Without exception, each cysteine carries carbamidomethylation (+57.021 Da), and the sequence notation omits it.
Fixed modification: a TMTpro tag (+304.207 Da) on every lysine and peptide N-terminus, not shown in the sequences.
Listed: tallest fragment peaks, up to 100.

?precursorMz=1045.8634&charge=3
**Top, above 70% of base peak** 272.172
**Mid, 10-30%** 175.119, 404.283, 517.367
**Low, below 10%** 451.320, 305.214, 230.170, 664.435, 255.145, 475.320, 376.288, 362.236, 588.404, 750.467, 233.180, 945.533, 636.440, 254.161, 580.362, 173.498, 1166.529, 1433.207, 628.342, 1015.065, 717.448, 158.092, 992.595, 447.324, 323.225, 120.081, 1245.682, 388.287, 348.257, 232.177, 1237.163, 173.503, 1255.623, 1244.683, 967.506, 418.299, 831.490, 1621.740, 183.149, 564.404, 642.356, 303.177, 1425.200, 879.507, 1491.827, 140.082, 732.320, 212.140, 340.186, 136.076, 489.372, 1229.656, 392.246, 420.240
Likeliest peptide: GLLENNLGEPIEDFMRPYDLQDPR
Chance of being right: 0.90
Close rivals: n/a
Modified residues: only the fixed ones
Elemental formula: C132[13C]7H216N34[15N]2O44S
Monoisotopic mass: 3134.5667 Da
Bond coverage: 10 of 23
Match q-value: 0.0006
Measured neutral mass: 3134.568 Da
Assigned peaks: 120.08 [F immonium] | 136.08 [Y immonium] | 158.09 [y1-NH3] | 175.12 [y1] | 254.16 [y2-H2O] | 255.15 [y2-NH3] | 272.17 [y2] | 305.21 [intact tag] | 340.19 [int(EPI)] | 362.24 [b1] | 447.32 [a2] | 475.32 [b2] | 588.40 [b3] | 628.34 [y5] | 717.45 [b4] | 732.32 [int(PYDLQD)] | 831.49 [b5] | 945.53 [b6] | 1244.68 [b9] | 1245.68 [b9 13C]

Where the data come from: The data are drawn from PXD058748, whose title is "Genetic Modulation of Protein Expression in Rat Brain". Organism of origin: Rattus norvegicus. The sample: material: whole brain. Digested with trypsin. Instrument: Orbitrap Fusion (fragmentation by HCD).